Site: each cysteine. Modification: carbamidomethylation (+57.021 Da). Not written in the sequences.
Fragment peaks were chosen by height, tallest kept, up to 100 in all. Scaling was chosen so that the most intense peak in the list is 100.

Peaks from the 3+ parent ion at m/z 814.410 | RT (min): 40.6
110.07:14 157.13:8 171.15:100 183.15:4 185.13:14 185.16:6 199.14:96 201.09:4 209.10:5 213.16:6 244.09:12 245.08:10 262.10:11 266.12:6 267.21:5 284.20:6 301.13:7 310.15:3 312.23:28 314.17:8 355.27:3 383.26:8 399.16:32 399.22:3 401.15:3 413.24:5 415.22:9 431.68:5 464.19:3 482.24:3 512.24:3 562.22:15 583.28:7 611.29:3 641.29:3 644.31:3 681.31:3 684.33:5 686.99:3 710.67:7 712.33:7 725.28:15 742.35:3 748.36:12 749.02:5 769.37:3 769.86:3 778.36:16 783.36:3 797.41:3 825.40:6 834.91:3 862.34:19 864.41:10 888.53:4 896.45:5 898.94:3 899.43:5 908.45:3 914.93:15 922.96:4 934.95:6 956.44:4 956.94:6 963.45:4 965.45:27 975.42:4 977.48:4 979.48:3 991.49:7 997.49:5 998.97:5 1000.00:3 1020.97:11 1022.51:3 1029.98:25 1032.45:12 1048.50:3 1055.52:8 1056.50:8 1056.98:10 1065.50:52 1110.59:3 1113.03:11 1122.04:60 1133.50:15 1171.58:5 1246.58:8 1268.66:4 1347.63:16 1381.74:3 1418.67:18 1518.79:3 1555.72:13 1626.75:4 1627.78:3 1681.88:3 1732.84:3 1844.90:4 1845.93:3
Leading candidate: VVLAETTTAHATLTGLHYYHQD, near certain
Modified residues: none; Calculated mass: 2440.2023 Da; Share of listed intensity explained: 80%; Cleavages seen: 20 of 21; Taxon: Homo sapiens; Measured neutral mass: 2440.208 Da
Marked peaks: 110.07 Imm-H, 157.13 internal LA-CO, 171.15 a2, 185.13 internal LA, 185.16 internal VL-CO, 199.14 b2, 201.09 internal AE, 209.10 internal AH, 213.16 internal VL, 244.09 y2-H2O, 245.08 y2-NH3, 262.10 y2, 266.12 internal HQ, 284.20 internal VLA, 301.13 internal HY, 310.15 internal TAH, 312.23 b3, 314.17 internal LAE, 355.27 a4, 383.26 b4, 399.16 y3, 413.24 internal VLAE, 415.22 internal LAET, 431.68 y6²⁺, 464.19 internal HYY, 562.22 y4, 710.67 y19³⁺, 725.28 y5, 748.36 y20³⁺, 778.36 y13²⁺, 862.34 y6, 864.41 y15²⁺, 914.93 y16²⁺, 956.94 y17-NH3²⁺, 965.45 y17²⁺, 975.42 y7, 1020.97 y18-H2O²⁺, 1029.98 y18²⁺, 1032.45 y8, 1056.98 y19-NH3²⁺, 1065.50 y19²⁺, 1113.03 y20-H2O²⁺, 1122.04 y20²⁺, 1133.50 y9, 1171.58 y21²⁺, 1246.58 y10, 1347.63 y11, 1418.67 y12, 1555.72 y13, 1626.75 y14

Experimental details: Organism of origin: Homo sapiens. Fragmentation: HCD.